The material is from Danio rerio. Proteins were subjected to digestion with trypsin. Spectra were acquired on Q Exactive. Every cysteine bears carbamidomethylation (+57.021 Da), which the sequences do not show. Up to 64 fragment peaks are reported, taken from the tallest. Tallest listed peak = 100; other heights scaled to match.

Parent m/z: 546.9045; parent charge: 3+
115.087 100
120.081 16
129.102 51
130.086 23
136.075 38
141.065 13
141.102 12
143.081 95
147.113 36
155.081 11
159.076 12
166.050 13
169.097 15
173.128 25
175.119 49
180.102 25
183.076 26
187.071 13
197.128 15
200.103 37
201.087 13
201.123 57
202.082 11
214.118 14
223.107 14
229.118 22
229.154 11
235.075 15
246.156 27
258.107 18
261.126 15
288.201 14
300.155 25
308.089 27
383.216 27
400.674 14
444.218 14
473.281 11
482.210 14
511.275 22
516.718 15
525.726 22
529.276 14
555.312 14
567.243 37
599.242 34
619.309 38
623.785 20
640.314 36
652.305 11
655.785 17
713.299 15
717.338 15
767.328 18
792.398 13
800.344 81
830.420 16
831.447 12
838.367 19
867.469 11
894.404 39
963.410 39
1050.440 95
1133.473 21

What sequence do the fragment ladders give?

The 3+ precursor at m/z 546.9045 corresponds to a neutral mass of 1637.692 Da.

y series, C-terminal residue first, counted from water plus a proton (19.018):
y1 175.119: +156.101 = R
y2 246.156: +71.037 = A
y3 383.216: +137.060 = H
y4 511.275: +128.059 = Q
y5 640.314: +129.039 = E
y6 800.344: +160.030 = C(+57.02)
y7 963.410: +163.066 = Y
y8 1050.440: +87.030 = S
Intact peptide (MH+) less the final y ion: 588.26 = an unassigned stretch

Starting from a proton (1.007), the b series reads from the N-terminus:
b2 143.081: +142.074 = maybe A + A
b3 214.118: +71.037 = A

Given the precursor mass, the b ion at 214.118 and the y ion at 1050.440 break bonds that are 375.15 apart: an unassigned stretch

Together the steps give [gap 142.074]A[gap 375.15]SYCEQHAR, with each open stretch written as its mass.

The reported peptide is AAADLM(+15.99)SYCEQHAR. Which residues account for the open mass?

142.074 Da is AA, whose residues add up to 142.074.
375.15 Da is DLM(+15.99), whose residues add up to 375.146.
The peptide's calculated mass is 1637.693 Da.

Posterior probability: 99%
Peak identities: a2 (115.087); b2 (143.081); y8 (1050.440); y6 (800.344); int. DL-CO (201.123); y1 (175.119); y7 (963.410); Imm-Y (136.075); y9-CH4SO(2+) (567.243); y5 (640.314); y9(2+) (599.242); y2 (246.156); y3 (383.216); int. ADL (300.155); y4 (511.275); y8(2+) (525.726); int. DL (229.118); y9-CH4SO (1133.473); y10-CH4SO(2+) (623.785); int. EQ (258.107); y10(2+) (655.785); y11(2+) (713.299); y8-H2O(2+) (516.718); int. LM(+15.99) (261.126); int. M(+15.99)S (235.075); b3 (214.118); y7(2+) (482.210); y6(2+) (400.674); int. AD (187.071); int. AD-CO (159.076)